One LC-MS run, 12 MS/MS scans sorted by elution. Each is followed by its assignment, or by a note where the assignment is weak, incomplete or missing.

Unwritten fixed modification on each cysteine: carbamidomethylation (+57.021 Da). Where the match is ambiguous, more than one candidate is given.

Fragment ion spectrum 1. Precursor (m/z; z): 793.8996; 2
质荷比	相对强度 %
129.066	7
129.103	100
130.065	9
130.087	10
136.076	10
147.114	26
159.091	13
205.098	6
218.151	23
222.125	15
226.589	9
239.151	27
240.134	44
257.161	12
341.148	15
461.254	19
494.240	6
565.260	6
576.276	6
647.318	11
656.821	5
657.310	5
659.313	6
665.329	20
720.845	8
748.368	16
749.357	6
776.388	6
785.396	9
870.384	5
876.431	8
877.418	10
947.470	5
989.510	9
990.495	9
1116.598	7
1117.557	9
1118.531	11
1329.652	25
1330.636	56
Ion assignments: {"147.114": "y1 +K", "218.151": "y2 +A", "461.254": "y4 +GW", "576.276": "y5 +D", "647.318": "y6 +A", "748.368": "y7 +T", "876.431": "y8 +Q", "989.510": "y9 +L", "1117.557": "y10 +Q", "1329.652": "y12 +PD", "665.329": "y12++", "257.161": "b2 +KQ", "129.103": "y1-H2O", "130.087": "y1-NH3", "656.821": "y12-NH3++", "720.845": "y13-NH3++", "239.151": "b2-H2O", "240.134": "b2-NH3", "341.148": "internal-QPD", "159.091": "W immonium"}
Potential peptides:
#1 KQPDQLQTADGWAK as its M+1 isotope (toss-up, 60%)
#2 KQPDQLQ[+0.9840]TADGWAK (long shot, 10%)
#3 KQPDQ[+0.9840]LQTADGWAK (long shot, 10%)
#4 none of these (long shot, 20%)

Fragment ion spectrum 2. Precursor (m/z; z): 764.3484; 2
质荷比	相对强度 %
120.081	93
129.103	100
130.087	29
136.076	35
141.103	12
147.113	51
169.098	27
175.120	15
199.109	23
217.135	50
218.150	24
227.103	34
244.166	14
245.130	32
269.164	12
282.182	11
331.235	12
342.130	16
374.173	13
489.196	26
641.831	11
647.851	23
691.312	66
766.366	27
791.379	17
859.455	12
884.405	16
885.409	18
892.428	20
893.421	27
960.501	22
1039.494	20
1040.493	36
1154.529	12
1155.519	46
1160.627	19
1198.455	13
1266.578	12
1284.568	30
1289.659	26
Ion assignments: {"147.113": "y1 +K", "218.150": "y2 +A", "331.235": "y3 +L", "791.379": "y7", "892.428": "y8 +T", "1039.494": "y9 +F", "1154.529": "y10 +N[+0.9840]", "245.130": "b2 +FP", "374.173": "b3 +E", "489.196": "b4 +N[+0.9840]", "129.103": "y1-H2O", "130.087": "y1-NH3", "217.135": "a2", "342.130": "internal-PEN[+0.9840]", "120.081": "F immonium"}
Potential peptides:
#1 FPEN[+0.9840]FTGCQDLAK (near certain, 98%)

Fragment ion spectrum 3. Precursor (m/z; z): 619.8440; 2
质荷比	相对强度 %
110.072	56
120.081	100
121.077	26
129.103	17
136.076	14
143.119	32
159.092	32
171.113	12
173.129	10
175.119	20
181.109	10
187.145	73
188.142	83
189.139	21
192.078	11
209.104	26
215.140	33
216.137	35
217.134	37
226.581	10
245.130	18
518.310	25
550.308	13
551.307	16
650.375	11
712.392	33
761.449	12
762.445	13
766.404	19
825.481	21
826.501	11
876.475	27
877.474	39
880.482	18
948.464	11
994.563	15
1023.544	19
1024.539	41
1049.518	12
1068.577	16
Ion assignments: {"175.119": "y1 +R", "518.310": "y4 +PVF", "712.392": "y6 +GH", "825.481": "y7 +L", "1068.577": "y9 +GW", "171.113": "b2 +AV", "143.119": "a2", "110.072": "H immonium", "120.081": "F immonium", "159.092": "W immonium"}
Potential peptides:
#1 AVGWLGHPVFR (near certain, 99%)

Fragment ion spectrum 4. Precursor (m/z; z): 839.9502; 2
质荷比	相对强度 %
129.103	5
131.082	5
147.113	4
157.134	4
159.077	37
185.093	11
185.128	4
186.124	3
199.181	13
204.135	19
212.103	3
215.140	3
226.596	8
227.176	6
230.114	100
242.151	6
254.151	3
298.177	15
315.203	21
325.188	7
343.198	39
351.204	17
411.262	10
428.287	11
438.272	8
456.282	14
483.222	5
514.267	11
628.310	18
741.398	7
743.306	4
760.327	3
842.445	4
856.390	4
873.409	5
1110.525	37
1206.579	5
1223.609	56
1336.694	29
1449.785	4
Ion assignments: {"147.113": "y1 +K", "204.135": "y2 +G", "351.204": "y3 +F", "514.267": "y4 +Y", "628.310": "y5 +N", "741.398": "y6 +L", "842.445": "y7 +T", "1110.525": "y10 +D[-18.0106]GN", "1223.609": "y11 +L", "1336.694": "y12 +L", "1449.785": "y13 +L", "159.077": "b2 +TG", "230.114": "b3 +A", "343.198": "b4 +L", "456.282": "b5 +L", "129.103": "y1-H2O", "186.124": "y2-H2O", "1206.579": "y11-NH3", "212.103": "b3-H2O", "325.188": "b4-H2O", "438.272": "b5-H2O", "131.082": "a2", "315.203": "a4", "428.287": "a5", "157.134": "internal-AL-CO", "185.128": "internal-AL", "199.181": "internal-LL-CO", "215.140": "internal-TL", "227.176": "internal-LL", "242.151": "internal-GAL"}
Potential peptides:
#1 TGALLLD[-18.0106]GNTLNYFGK (very likely, 85%)
#2 none of these (long shot, 15%)

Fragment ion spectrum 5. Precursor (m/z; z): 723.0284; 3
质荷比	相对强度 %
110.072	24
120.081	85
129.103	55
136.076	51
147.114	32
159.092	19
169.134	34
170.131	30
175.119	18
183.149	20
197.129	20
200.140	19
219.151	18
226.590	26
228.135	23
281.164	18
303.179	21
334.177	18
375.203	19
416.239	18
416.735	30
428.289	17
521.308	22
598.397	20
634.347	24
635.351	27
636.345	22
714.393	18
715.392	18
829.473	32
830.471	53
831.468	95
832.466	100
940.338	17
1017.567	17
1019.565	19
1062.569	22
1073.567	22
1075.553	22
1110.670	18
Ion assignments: no assignments
Potential peptides: no confident match

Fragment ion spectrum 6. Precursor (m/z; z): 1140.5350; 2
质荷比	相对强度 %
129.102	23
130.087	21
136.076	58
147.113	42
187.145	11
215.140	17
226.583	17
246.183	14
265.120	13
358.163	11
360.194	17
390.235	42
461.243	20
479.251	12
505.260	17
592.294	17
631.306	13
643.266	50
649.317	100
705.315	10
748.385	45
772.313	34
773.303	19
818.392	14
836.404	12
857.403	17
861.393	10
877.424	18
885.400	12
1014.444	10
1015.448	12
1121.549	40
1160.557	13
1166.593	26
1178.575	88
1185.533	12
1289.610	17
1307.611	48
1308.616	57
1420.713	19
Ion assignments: {"147.113": "y1 +K", "246.183": "y2 +V", "390.235": "y4 +GS", "505.260": "y5 +D", "592.294": "y6 +S", "649.317": "y7 +G", "748.385": "y8 +V", "877.424": "y9 +E", "1121.549": "y11 +PF", "1178.575": "y12 +G", "1307.611": "y13 +E", "1420.713": "y14 +I", "215.140": "b2 +LT", "479.251": "b4 +YT", "129.102": "y1-H2O", "130.087": "y1-NH3", "631.306": "y7-H2O", "1160.557": "y12-H2O", "1289.610": "y13-H2O", "360.194": "b3-H2O", "461.243": "b4-H2O", "187.145": "a2", "265.120": "internal-TY", "136.076": "Y immonium", "1308.616": "y13 isotope"}
Potential peptides:
#1 LTYTLDEIEGPFEVGSDGSVK and an aluminium ion in place of three protons (+23.958 Da), position not fixed by the fragments (very likely, 90%)

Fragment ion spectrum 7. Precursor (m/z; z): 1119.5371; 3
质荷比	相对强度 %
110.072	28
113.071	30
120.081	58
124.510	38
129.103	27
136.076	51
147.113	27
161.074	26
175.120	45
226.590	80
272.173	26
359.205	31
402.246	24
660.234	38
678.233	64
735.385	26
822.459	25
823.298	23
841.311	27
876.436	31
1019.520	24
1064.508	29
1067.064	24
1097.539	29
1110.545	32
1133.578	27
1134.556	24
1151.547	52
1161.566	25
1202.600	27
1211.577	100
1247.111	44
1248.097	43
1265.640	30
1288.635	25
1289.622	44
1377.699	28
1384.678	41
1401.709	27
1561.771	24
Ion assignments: {"175.120": "y1 +R", "822.459": "y7", "1288.635": "y11", "1401.709": "y12 +L", "1211.577": "y22++", "1247.111": "y23++ +A", "1384.678": "y25++ +FQ", "1097.539": "y9-NH3", "1202.600": "y22-H2O++", "161.074": "a2", "110.072": "H immonium", "120.081": "F immonium", "136.076": "Y immonium"}
Potential peptides:
#1 GMVDSVFQAP[+15.9949]M[+15.9949]GTGTHHAVLSSYEYVSQGLR (long shot, 15%)
#2 GMVDSVFQAPM[+15.9949]GTGTH[+15.9949]HAVLSSYEYVSQGLR (long shot, 10%)
#3 GMVDSVFQAPM[+15.9949]GTGTHH[+15.9949]AVLSSYEYVSQGLR (long shot, 10%)
#4 none of these (likely, 65%)
The fragments leave the site open.

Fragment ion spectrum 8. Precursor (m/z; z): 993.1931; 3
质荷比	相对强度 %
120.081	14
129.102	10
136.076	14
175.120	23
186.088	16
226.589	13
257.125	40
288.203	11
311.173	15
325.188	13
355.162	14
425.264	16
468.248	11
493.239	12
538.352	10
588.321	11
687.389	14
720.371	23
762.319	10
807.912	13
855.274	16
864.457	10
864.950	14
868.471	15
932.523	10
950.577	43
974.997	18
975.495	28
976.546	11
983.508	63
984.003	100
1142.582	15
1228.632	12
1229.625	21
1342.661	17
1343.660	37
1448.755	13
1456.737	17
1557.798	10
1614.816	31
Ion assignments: {"1448.755": "y12", "129.102": "y1-H2O", "311.173": "b4-H2O", "136.076": "Y immonium"}
Potential peptides:
#1 AGVTVVTIGDTVGINMPHEYGELVTYLK as its M+1 isotope (toss-up, 40%)
#2 none of these (toss-up, 60%)

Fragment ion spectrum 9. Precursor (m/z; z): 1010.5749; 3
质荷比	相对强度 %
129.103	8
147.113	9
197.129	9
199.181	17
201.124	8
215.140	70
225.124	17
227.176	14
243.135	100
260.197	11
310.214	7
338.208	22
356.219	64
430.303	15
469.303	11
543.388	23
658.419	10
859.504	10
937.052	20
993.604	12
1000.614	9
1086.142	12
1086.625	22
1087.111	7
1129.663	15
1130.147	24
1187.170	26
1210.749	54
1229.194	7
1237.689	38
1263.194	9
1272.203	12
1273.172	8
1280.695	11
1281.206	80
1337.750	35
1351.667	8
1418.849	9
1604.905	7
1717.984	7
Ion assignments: {"147.113": "y1 +K", "260.197": "y2 +L", "430.303": "y4 +GI", "543.388": "y5 +I", "658.419": "y6 +D", "1000.614": "y10", "1210.749": "y12 +PI", "1418.849": "y14 +HA", "1604.905": "y16 +AN[+0.9840]", "1717.984": "y17 +L", "859.504": "y17++", "1086.625": "y22++", "1130.147": "y23++ +S", "1187.170": "y24++ +N", "1237.689": "y25++ +T", "1281.206": "y26++ +S", "1337.750": "y27++ +L", "243.135": "b2 +EI", "356.219": "b3 +I", "469.303": "b4 +L", "129.103": "y1-H2O", "1272.203": "y26-H2O++", "225.124": "b2-H2O", "338.208": "b3-H2O", "215.140": "a2", "199.181": "internal-II-CO", "201.124": "internal-LS", "227.176": "internal-II"}
Potential peptides:
#1 EIILSTNSGQIGVLAN[+0.9840]HAPIATAVDIGILK (toss-up, 55%)
#2 EIILSTNSGQ[+0.9840]IGVLANHAPIATAVDIGILK (long shot, 35%)
#3 EIILSTN[+0.9840]SGQIGVLANHAPIATAVDIGILK (long shot, 10%)
The fragments leave the site open.

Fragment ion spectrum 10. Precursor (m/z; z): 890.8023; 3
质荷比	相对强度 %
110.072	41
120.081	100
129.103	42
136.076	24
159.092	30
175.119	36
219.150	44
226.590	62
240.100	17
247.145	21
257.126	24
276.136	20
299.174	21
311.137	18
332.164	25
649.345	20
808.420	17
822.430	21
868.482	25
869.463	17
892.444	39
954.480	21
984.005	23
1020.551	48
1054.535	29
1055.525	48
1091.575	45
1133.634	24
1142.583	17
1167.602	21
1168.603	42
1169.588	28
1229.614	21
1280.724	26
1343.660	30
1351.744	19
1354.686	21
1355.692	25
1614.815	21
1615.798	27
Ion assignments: {"175.119": "y1 +R", "869.463": "y7", "1142.583": "y9 +CL", "1229.614": "y10 +S", "1343.660": "y11 +N", "1614.815": "y14 +GTL", "247.145": "b2 +VF", "984.005": "y18-NH3++", "219.150": "a2", "299.174": "internal-LQG", "110.072": "H immonium", "120.081": "F immonium"}
Potential peptides:
#1 VFQQALQGAIGTLNSCLSN[+0.9840]ELHLR (likely, 80%)
#2 none of these (long shot, 20%)

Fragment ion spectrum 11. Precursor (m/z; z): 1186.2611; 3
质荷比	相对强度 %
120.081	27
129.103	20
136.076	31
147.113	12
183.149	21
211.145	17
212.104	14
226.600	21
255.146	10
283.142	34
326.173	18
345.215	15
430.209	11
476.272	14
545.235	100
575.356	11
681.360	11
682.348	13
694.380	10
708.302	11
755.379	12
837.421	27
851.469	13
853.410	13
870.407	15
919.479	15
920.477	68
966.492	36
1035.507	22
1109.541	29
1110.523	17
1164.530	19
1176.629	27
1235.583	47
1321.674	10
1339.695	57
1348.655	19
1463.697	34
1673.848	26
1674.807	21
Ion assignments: {"147.113": "y1 +K", "476.272": "y4 +SEL", "694.380": "y6 +AF", "920.477": "y8 +PE", "1035.507": "y9 +D", "1235.583": "y11 +AE", "1463.697": "y13 +N[+0.9840]L", "1673.848": "y15 +PL", "837.421": "y15++", "1109.541": "y21++", "681.360": "b8", "851.469": "b10 +GL", "966.492": "b11 +D", "1176.629": "b13 +PL", "1339.695": "b14 +Y", "129.103": "y1-H2O", "1321.674": "b14-H2O", "183.149": "internal-PL-CO", "211.145": "internal-PL", "212.104": "internal-GGP", "283.142": "internal-PGGA", "326.173": "internal-LDP", "430.209": "internal-PGGAF", "545.235": "internal-PGGAFD", "120.081": "F immonium", "136.076": "Y immonium"}
Potential peptides:
#1 IGGGPLGEGLDPLYPGGAFDPLN[+0.9840]LAEDPEAFSELK (very likely, 90%)

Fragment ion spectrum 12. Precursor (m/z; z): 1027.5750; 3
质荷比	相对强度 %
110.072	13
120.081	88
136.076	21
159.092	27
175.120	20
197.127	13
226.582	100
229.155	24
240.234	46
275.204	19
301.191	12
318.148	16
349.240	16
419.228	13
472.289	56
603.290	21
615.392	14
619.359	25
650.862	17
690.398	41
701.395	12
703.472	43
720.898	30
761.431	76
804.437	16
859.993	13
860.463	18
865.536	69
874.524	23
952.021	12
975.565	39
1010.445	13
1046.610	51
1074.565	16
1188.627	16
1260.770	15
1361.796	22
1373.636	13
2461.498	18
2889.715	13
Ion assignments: {"175.120": "y1 +R", "472.289": "y4 +PVT", "619.359": "y5 +F", "690.398": "y6 +A", "761.431": "y7 +A", "874.524": "y8 +L", "975.565": "y9 +T", "1046.610": "y10 +A", "1361.796": "y13 +TTL", "318.148": "b3 +M[+15.9949]GI", "603.290": "b6 +DGL", "1074.565": "b11", "120.081": "F immonium"}
Potential peptides:
#1 M[+15.9949]GIDGLSIGTILLTGFITTLATLAAFPVTR as its M+1 isotope (very likely, 90%)

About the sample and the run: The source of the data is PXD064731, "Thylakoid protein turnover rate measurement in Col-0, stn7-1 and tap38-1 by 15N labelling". This sample is of Arabidopsis thaliana origin. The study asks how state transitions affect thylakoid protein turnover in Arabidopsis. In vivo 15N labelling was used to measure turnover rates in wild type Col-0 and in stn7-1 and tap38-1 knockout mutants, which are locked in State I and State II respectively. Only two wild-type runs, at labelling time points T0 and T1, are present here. Digestion enzyme: trypsin. Mass spectrometer Orbitrap Exploris 240, fragmentation HCD.